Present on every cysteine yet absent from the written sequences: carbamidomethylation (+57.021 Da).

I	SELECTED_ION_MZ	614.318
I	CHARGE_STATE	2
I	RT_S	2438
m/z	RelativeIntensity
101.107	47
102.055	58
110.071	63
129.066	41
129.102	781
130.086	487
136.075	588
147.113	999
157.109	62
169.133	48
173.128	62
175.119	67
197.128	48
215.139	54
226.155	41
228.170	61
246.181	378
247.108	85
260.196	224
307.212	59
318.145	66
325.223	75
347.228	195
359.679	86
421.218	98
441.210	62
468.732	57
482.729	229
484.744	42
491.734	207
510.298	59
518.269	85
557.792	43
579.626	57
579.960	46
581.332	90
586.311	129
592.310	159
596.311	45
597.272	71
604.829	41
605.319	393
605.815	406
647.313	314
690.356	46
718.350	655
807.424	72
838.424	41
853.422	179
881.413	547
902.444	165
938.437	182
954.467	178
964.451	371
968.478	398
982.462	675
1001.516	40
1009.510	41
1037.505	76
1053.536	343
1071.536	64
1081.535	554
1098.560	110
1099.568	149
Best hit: RYTPEAYTVK
Assignment confidence: 0.90
Alternatives: none in contention
Mods: none | Matched intensity: 76% | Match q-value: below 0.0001 | Neutral mass: 1226.621 Da | Residues whose order the peaks leave open: Y2-T3
Fragment annotation: 101.11 [imm K], 102.06 [imm E], 129.10 [y1-H2O], 130.09 [y1-NH3], 136.08 [imm Y], 147.11 [y1], 228.17 [y2-H2O], 246.18 [y2], 347.23 [y3], 359.68 [b6^2+], 421.22 [b3], 441.21 [b7^2+], 482.73 [b8-H2O^2+], 491.73 [b8^2+], 518.27 [b4], 581.33 [y5], 605.32 [prec-H2O^2+], 605.82 [prec-H2O^2+ isotope], 647.31 [b5], 690.36 [a6], 718.35 [b6], 807.42 [y7], 853.42 [a7], 881.41 [b7], 954.47 [a8], 964.45 [b8-H2O], 982.46 [b8], 1053.54 [a9], 1071.54 [y9], 1081.54 [b9]

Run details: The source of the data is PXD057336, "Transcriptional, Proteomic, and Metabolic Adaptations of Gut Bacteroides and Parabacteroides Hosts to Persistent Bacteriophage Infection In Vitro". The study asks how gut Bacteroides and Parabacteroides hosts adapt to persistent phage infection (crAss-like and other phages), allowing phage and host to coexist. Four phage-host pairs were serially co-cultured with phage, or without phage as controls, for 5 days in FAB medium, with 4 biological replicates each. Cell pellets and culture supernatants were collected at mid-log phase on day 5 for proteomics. Enzyme: trypsin. Instrument used: Orbitrap Exploris 480. Fragmentation used: HCD.